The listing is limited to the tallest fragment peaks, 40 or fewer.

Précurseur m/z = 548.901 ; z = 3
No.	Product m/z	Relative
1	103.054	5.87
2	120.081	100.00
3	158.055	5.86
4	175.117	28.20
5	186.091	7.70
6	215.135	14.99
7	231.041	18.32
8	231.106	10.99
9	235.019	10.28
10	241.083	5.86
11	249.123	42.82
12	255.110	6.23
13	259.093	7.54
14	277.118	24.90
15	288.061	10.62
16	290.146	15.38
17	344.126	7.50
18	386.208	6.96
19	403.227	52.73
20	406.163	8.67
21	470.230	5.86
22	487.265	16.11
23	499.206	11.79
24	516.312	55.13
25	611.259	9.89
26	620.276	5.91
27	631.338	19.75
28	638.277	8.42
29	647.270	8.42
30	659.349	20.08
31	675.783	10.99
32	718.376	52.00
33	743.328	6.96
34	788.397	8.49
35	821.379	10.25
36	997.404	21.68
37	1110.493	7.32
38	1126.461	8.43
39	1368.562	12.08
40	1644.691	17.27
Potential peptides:
  FEELC(gsh)SDLLDR: 85%
Molecular formula: C67H105N17O27S2
Matched intensity: 68%
Bonds covered: 9 of 10
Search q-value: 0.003
Measured neutral mass: 1643.681 Da
Fragment ions: 120.081: immonium F | 516.312: y4 | 403.227: y3 | 718.376: y6 | 249.123: a2 | 175.117: y1 | 277.118: b2 | 631.338: y5 | 1644.691: prec | 290.146: y2 | 1368.562: y9 | 675.783: y9-H2O++ | 611.259: y8-H2O++ | 406.163: b3 | 1126.461: y7 | 259.093: internal EE | 386.208: y3-NH3 | 620.276: y8++ | 241.083: internal EE-H2O

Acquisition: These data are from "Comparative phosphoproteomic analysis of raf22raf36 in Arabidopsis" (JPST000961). Origin (species): Arabidopsis thaliana. Digestion: trypsin. The spectra were recorded on TripleTOF 5600.